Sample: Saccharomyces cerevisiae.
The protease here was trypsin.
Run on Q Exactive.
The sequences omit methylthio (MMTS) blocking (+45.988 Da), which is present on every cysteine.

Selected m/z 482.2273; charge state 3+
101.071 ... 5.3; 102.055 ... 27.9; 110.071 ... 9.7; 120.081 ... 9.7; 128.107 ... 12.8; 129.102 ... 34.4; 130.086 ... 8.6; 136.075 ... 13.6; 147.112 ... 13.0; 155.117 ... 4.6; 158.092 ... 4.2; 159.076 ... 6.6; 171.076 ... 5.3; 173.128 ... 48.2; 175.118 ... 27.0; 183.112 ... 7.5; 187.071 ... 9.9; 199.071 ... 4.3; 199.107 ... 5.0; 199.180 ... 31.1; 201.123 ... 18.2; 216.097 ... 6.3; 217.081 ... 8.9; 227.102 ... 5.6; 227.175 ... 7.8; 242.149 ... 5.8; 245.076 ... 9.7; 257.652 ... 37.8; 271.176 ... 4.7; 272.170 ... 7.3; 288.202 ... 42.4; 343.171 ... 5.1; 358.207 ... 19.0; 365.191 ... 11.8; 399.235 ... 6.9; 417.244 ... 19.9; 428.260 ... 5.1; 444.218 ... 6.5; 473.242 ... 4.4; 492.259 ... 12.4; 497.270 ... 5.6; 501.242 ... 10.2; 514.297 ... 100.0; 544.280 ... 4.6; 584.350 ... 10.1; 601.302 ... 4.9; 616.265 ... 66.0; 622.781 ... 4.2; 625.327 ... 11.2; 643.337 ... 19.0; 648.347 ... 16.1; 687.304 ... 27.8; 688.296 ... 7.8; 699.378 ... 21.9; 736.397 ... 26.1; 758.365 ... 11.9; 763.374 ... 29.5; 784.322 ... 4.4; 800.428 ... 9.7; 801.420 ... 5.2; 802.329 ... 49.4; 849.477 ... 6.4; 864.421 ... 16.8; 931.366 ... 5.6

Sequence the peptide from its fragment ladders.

The neutral mass calculated from the precursor m/z 482.2273 and charge 3+ is 1443.660 Da.

y ions in order from the C-terminus, measured from water plus a proton (19.018):
y1 175.118: +156.100 = R
y2 288.202: +113.084 = L/I
y3 417.244: +129.042 = E
y4 514.297: +97.053 = P
y5 643.337: +129.040 = E
y6 758.365: +115.028 = D
Gap between the last y ion and the whole peptide (MH+): 686.30 = unidentified residues

b series, read from the N-terminus, beginning at a proton (1.007):
b? 343.171: +342.164 = maybe R + W; order not shown
b? 444.218: +101.047 = T
b? 501.242: +57.024 = G
b? 616.265: +115.023 = D
b? 687.304: +71.039 = A
b? 802.329: +115.025 = D
b? 931.366: +129.037 = E

So far the sequence reads <342.164>TGDADEPELR, with masses in place of the unread parts. Any L could be I.

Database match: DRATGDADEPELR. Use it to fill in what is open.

DRA accounts for the 342.164 gap (calc. 342.165).
Whole peptide: calculated 1443.659 Da, measured 1443.660.

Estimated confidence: almost certain
Peak identities: 175.118 (y1), 288.202 (y2), 417.244 (y3), 514.297 (y4), 257.652 (y4^2), 643.337 (y5), 758.365 (y6), 343.171 (b3), 444.218 (b4), 501.242 (b5), 616.265 (b6), 687.304 (b7), 802.329 (b8), 931.366 (b9), 158.092 (y1-17), 271.176 (y2-17), 399.235 (y3-18), 497.270 (y4-17), 625.327 (y5-18), 784.322 (b8-18), 473.242 (a5), 159.076 (int(TG)), 187.071 (int(DA)), 199.107 (int(EP-28)), 217.081 (int(DE-28)), 227.102 (int(EP)), 245.076 (int(DE)), 102.055 (immonium E)